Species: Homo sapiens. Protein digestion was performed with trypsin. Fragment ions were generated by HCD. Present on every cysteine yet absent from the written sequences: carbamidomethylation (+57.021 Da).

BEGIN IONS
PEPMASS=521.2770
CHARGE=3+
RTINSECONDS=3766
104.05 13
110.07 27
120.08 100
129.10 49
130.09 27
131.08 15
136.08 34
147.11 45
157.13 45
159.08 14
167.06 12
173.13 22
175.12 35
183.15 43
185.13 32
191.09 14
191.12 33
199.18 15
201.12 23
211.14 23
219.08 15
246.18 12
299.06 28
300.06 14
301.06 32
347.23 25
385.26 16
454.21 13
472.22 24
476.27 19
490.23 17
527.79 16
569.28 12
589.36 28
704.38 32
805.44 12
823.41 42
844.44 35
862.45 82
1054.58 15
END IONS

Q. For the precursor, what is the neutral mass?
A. Evaluating 3 × (m/z − 1.00728) gives 1560.809 Da.

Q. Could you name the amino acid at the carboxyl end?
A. K, that is, lysine.

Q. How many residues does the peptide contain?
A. Its length is 15 residues.

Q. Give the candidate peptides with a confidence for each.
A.
- LASMSPIGTDLETVK (prob. 99%)

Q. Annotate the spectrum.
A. 862.45 is y8, 129.10 is y1-18, 147.11 is y1, 157.13 is a2, 183.15 is int(PI-28), 844.44 is y8-18, 704.38 is y6, 185.13 is b2, 589.36 is y5, 130.09 is y1-17, 347.23 is y3, 472.22 is b5-18, 211.14 is int(PI), 201.12 is int(TV), 173.13 is int(TV-28), 476.27 is y4, 490.23 is b5, 527.79 is y10-18^2+, 219.08 is int(SM), 131.08 is int(AS-28), 1054.58 is y10-18, 191.09 is int(SM-28), 159.08 is int(AS), 104.05 is immonium M, 569.28 is b6-18, 246.18 is y2, 805.44 is y7

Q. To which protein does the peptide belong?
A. Dystonin (DST, Q03001), residues 6290 to 6304.

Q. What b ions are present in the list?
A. b2 and b5.